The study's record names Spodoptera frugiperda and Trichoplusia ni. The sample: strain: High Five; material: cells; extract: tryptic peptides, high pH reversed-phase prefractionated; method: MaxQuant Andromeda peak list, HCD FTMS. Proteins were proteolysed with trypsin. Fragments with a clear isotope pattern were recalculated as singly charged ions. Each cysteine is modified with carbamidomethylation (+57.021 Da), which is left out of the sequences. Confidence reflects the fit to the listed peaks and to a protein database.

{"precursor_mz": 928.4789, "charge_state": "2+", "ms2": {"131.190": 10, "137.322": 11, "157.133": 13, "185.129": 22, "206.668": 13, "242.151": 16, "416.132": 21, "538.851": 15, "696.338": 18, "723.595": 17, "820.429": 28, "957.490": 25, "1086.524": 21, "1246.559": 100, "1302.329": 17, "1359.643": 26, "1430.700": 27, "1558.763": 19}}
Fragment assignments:
820.429: y8
957.490: y9 +H
1086.524: y10 +E
1246.559: y11 +C
1359.643: y12 +I
1430.700: y13 +A
1558.763: y14 +Q
185.129: b2 +AL
157.133: a2
242.151: internal-IQ
Proposed sequence: ALIQAICEHALFGAEGR, 0.99
Modified residues: only the fixed ones
Elemental formula: C81H130N24O24S
Error: +1.2 ppm
Share of listed intensity explained: 71%
Cleavages seen: 8 of 16